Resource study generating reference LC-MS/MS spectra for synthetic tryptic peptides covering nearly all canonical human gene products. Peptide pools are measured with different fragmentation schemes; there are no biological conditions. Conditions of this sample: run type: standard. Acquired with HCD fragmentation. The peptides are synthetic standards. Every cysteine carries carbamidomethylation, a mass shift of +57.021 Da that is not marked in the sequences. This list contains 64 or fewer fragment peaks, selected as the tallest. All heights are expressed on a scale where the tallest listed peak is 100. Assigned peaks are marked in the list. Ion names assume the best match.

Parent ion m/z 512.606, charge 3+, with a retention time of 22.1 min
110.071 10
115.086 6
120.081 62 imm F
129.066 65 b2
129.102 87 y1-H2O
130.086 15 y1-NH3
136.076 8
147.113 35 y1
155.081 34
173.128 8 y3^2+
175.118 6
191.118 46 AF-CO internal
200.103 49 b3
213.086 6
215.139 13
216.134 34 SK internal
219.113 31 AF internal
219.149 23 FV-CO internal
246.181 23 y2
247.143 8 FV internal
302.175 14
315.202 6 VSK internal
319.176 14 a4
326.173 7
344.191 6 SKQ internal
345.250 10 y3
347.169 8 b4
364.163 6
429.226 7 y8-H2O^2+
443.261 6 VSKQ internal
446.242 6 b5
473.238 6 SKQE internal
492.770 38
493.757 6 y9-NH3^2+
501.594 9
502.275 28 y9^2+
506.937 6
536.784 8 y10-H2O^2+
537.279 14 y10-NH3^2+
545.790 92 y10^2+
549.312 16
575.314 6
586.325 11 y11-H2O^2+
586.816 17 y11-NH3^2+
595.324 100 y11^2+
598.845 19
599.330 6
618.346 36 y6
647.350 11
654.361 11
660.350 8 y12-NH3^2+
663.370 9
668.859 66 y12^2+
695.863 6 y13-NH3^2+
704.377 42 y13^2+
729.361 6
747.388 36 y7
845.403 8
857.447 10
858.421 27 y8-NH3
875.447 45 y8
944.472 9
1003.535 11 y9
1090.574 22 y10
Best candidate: GAAFVSKQEGSEVVK - confident, 99%
Chemical formula: C67H110N18O23 | Calculated mass: 1534.7991 Da | Intensity explained: 81% | Observed mass: 1534.796 Da